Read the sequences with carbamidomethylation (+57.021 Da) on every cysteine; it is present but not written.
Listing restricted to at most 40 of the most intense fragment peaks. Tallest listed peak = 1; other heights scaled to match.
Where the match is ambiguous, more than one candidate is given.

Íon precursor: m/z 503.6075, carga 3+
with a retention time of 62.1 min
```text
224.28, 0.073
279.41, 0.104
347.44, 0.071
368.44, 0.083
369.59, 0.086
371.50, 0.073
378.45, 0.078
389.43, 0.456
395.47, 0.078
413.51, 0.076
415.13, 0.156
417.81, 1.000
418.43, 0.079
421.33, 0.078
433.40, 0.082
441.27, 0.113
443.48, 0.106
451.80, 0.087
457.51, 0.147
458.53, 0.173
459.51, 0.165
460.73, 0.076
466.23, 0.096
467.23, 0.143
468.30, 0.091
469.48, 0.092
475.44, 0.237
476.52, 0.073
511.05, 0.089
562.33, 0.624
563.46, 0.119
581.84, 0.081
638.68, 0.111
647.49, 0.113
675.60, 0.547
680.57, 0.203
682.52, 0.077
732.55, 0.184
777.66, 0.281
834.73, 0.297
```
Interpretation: RYELIGPDAFISK 99%
Molecular formula: C70H109N17O20
Theoretical neutral mass: 1507.8035 Da
Error: -1.9 ppm
Bonds covered: 6 of 12
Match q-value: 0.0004
Neutral mass: 1507.801 Da
Annotation: 347.44 [y(3)], 389.43 [y(7)^2], 417.81 [y(8)^2], 421.33 [a(3)], 562.33 [b(4)], 563.46 [b(4)+i], 581.84 [b(10)^2], 638.68 [b(11)^2], 675.60 [b(5)], 680.57 [y(6)], 732.55 [b(6)], 777.66 [y(7)], 834.73 [y(8)]

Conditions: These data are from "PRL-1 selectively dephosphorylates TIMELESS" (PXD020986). Organism(s): Drosophila melanogaster. The sample: strain: S2; material: cells, immunoprecipitated gel band. The protease used was trypsin. Fragmentation: CID; instrument: LTQ Orbitrap Elite. Fragment masses are of low resolution, good to about 0.5 m/z.